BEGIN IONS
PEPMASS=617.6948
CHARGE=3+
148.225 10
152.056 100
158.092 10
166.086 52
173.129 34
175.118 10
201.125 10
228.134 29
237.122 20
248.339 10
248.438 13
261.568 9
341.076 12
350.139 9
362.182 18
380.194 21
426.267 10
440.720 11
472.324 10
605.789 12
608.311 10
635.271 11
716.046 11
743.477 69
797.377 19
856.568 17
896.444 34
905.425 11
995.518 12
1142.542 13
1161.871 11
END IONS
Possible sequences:
- SLSAAHTEVVIGTIAILR (0.90)
Elemental formula: C82H143N23O25; Explained intensity: 36%; Cleavages seen: 7 of 17; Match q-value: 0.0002; Source protein: Cytosolic carboxypeptidase 1 (ccpp-1, O76373); Taxon: Caenorhabditis elegans; Residues the ladder does not order: S1-L2, S3-E8, G12-I14, A15-L17
Marked peaks: y1 = 175.12; y4 = 472.32; y7 = 743.48; y8 = 856.57; b2 = 201.13; b8 = 797.38; b9 = 896.44; b10 = 995.52; y1-NH3 = 158.09; a2 = 173.13

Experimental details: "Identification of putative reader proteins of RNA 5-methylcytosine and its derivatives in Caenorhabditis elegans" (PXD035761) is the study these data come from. The material is from Caenorhabditis elegans. Sample details: material: whole worm lysate, RNA bait pulldown; time: gravid adult; medium: NGM plates with E. coli HB101. Cleaved with trypsin. The mass spectrometer was Q Exactive. These are deconvoluted peaks, so an ion of higher charge, the precursor included, can appear at its 1+ m/z.